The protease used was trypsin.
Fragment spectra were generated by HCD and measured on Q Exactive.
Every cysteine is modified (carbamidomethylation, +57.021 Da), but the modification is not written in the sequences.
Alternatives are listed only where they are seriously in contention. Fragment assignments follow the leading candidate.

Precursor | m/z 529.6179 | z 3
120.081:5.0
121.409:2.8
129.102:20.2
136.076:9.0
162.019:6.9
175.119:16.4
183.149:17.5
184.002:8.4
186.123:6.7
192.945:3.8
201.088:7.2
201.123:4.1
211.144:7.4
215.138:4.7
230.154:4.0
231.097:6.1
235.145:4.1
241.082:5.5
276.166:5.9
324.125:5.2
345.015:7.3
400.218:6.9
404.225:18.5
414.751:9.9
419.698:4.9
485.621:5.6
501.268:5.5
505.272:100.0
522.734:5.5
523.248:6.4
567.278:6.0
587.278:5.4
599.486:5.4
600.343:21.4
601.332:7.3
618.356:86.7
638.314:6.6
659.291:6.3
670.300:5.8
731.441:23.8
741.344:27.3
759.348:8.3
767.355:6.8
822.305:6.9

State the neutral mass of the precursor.
With 1.00728 as the proton mass, (m/z − 1.00728) × 3 = 1585.832 Da.

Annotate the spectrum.
y4	505.272
y5	618.356
b7-H2O	741.344
y6	731.441
y5-H2O	600.343
y3	404.225
internal PL-CO	183.149
y1	175.119
y7++	414.751
b7	759.348
internal PL	211.144
y5-NH3	601.332
internal AE	201.088
internal KAEA	400.218
a2	231.097
y2	276.166
b6-H2O	670.300
b2-H2O	241.082
b8-H2O++	419.698
internal LT	215.138

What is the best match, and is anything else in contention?
EETKAEAPLLTQTR, 0.99